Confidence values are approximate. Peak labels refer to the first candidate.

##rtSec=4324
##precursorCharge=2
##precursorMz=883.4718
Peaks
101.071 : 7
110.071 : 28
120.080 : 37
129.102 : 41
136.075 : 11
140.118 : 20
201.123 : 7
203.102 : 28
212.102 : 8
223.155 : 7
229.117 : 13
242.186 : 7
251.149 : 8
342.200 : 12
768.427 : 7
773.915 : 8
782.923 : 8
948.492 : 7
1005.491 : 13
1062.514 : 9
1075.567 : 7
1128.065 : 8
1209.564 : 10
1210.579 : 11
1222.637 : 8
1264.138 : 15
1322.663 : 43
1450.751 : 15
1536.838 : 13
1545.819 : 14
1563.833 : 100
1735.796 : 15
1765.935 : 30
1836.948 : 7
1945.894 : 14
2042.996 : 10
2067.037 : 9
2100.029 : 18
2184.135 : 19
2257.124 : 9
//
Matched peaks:
| m/z | ion |
|---|---|
| 203.102 | y2 |
| 229.117 | b2 |
| 342.200 | b3 |
| 1005.491 | b9 |
| 1062.514 | b10 |
| 1209.564 | b11 |
| 1322.663 | b12 |
| 1450.751 | b13 |
| 1563.833 | b14 |
| 1545.819 | b14-H2O |
| 773.915 | b14-NH3(2+) |
| 201.123 | a2 |
| 1765.935 | prec |
| 242.186 | internal LK |
| 120.080 | F immonium |
Possible peptides: {"DLLFKDSADGFLKIPS": "confident, 99%"}
Calculated monoisotopic mass: 1764.9298 Da; Mass error: -0.4 ppm; Explained intensity: 52%; Bond coverage: 8 of 15; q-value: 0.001; Protein: Serotransferrin (TF, Q29443); Organism: Bos taurus; Observed mass: 1764.929 Da

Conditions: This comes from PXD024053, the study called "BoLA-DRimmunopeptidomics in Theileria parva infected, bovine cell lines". The biological material was derived from Bos taurus. Enzyme: none (no digestion step).